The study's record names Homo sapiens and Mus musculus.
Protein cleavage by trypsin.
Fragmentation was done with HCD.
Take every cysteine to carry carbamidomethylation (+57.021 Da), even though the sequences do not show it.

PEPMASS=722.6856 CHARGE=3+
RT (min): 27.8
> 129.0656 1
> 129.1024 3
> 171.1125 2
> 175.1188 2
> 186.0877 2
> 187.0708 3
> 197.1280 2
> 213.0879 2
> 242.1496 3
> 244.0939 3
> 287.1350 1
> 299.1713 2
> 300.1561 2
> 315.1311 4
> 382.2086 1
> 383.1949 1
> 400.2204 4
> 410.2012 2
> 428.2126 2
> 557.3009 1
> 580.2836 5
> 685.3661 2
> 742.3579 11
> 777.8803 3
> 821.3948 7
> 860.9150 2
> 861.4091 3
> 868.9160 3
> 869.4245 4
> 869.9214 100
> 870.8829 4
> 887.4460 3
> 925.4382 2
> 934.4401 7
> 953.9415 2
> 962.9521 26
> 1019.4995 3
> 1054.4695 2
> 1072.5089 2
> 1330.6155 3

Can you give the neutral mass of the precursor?
Applying (m/z − 1.00728) × 3 yields 2165.035 Da.

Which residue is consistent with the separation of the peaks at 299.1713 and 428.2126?
Measured gap 129.0413 versus residue mass 129.0426: a match to glutamate (E).

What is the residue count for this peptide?
21 residues long.

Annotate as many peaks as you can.
ion	m/z
y(1)	175.12
y(5)	557.30
y(6)	685.37
y(13)++	742.36
y(14)++	777.88
y(15)++	821.39
y(16)++	869.92
y(17)++	934.44
y(18)++	962.95
y(19)++	1019.50
b(2)	129.07
b(3)	242.15
b(4)	299.17
b(5)	428.21
y(2)-NH3	287.14
y(8)-H2O	925.44
y(9)-H2O	1054.47
y(16)-H2O++	860.92
y(16)-NH3++	861.41
y(18)-H2O++	953.94
b(5)-H2O	410.20
a(5)	400.22
int(LG)	171.11
int(GE)	187.07
int(PV)	197.13
int(LGE)	300.16
int(QPVG)	382.21
int(PVGE)	383.19

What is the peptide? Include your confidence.
GALGEPSAPSAREEEQPVGER
Confidence: very high, 99%
Other candidates: nothing close

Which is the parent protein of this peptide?
Centriole, cilia and spindle-associated protein (Ccsap, Q8QZT2, Mus musculus), residues 70 to 90.

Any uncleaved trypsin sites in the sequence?
The count is 1, after R12.

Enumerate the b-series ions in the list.
b2, b3, b4 and b5.

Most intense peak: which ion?
Ion y(16)++ is the peak at m/z 869.9214: the last 16 residues (PSAPSAREEEQPVGER), charge 2+.